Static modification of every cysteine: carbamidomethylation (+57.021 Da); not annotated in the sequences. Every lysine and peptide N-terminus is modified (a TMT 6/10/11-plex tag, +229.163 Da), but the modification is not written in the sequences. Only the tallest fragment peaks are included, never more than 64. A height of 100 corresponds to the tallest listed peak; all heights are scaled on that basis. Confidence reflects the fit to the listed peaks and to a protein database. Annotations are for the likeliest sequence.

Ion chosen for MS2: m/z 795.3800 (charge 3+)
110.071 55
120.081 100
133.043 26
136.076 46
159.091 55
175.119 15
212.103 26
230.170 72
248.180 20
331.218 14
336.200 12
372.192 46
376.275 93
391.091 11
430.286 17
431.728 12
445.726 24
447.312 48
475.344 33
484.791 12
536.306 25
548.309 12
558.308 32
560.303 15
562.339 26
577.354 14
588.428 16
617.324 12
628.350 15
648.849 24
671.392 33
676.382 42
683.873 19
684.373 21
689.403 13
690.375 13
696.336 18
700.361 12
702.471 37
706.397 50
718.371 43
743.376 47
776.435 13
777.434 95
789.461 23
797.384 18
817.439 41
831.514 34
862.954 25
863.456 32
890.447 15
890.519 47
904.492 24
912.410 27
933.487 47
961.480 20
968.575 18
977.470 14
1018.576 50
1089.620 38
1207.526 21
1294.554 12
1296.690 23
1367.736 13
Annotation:
376.275,y1
447.312,y2
562.339,y3
676.382,y4
789.461,y5
904.492,y6
560.303,b3
617.324,b4
718.371,b5
817.439,b6
977.470,b7
1207.526,b9
1294.554,b10
430.286,y2-NH3
700.361,b5-H2O
690.375,a5
391.091,internal CDD
133.043,immonium C(cam)
159.091,immonium W
230.170,cleaved tag
Rank 1: GSWGTVCDDSWDLNDAK, probability 99%
Formula: C97[13C]8H156N24[15N]2O35S
Calculated monoisotopic mass: 2383.1156 Da
Precursor error: +1.1 ppm
Protein: Scavenger receptor cysteine-rich type 1 protein M130 (Cd163, Q2VLH6)
Location: 949-965
Measured neutral mass: 2383.118 Da
Residues the ladder does not order: G1-W3
Another precursor seems to contribute: TVFEALQAPACHENLVK, 3+, precursor 795.77. Ions: y2 475.344, b3 577.354, y3 588.428, y4 702.471, b4 706.397, b5 777.434, y5 831.514, b6 890.519, y6 968.575, b7 1018.576, b8 1089.620, y9 1296.690, y10 1367.736

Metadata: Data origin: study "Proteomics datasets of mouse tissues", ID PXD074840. Sample organism: Mus musculus. Sample conditions: strain: C57BL/6N; sex: male and female mixed in TMT set. The digest was prepared with trypsin. Acquisition details: instrument Orbitrap Exploris 240, fragmentation HCD.